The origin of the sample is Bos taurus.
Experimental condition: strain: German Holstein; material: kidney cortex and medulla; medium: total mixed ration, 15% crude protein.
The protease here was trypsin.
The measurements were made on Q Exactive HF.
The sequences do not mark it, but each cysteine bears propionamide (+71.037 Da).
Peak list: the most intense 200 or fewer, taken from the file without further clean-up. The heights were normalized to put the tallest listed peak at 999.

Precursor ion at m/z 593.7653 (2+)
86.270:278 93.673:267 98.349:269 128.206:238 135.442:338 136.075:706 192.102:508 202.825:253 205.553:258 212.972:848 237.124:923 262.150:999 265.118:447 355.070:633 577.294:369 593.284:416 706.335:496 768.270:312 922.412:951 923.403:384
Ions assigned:
y2 262.150
y8 922.412
a2 237.124
Y immonium 136.075
y6 706.335
b2 265.118
y5 577.294
Match: YTSEEVTDSR [good, 90%]
Mods: none
Chemical formula: C48H75N13O22
Theoretical neutral mass: 1185.5150 Da
Precursor mass error: +0.9 ppm
Source protein: Leucine-rich repeat serine/threonine-protein kinase 2 (LRRK2, E1BPU0)
Residues: 2189-2198
Species: Bos taurus